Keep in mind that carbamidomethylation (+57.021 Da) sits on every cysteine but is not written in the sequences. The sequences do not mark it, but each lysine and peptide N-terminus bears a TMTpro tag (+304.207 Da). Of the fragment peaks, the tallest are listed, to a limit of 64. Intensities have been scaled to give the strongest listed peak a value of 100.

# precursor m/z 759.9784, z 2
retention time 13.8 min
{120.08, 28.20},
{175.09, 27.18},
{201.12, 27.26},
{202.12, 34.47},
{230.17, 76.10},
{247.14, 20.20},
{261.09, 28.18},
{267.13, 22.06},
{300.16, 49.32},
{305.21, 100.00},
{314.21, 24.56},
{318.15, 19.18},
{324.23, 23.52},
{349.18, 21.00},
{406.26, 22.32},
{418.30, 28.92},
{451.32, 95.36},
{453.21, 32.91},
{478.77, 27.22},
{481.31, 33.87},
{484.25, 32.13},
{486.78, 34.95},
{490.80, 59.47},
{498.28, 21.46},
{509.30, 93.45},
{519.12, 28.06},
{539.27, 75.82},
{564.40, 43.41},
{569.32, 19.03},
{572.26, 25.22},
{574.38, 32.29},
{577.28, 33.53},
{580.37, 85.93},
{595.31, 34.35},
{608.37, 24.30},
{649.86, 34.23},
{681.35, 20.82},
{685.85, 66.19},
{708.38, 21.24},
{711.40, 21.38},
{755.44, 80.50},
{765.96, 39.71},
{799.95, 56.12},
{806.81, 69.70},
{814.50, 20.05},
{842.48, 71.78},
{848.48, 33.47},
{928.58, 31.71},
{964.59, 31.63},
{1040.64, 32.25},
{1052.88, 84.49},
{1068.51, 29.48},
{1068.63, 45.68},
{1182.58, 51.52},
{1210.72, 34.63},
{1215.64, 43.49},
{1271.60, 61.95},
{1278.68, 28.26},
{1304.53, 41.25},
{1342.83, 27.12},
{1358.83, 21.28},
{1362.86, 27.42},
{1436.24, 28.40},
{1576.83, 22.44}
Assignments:
ion	m/z
y1 +K	451.32
y2 +I	564.40
b2 +GF	509.30
b3 +V	608.37
b4 +F	755.44
b5 +S	842.48
b7 +LI	1068.63
a2	481.31
a3	580.37
a7	1040.64
int(SLI)	314.21
Imm-F	120.08
intact tag	305.21
Peptide matches:
  GFVFSLIK, very likely, 95%
PTMs: only the fixed ones | Elemental formula: C62[13C]14H121N11[15N]4O16 | Precursor error: -2.9 ppm | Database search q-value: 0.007 | Source protein: Dedicator of cytokinesis protein 7 (DOCK7, Q96N67) | Species: Homo sapiens | Observed mass: 1517.942 Da | Order taken from the database: G1-F2

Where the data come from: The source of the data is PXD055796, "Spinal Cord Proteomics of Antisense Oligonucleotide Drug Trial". The sample was taken from Homo sapiens. Sample details: run type: fraction series; material: spinal cord tissue; extract: high-pH reversed-phase peptide fraction; fraction: 58. Enzymatic digestion was performed using trypsin. Instrument: Orbitrap Astral (fragmentation by HCD).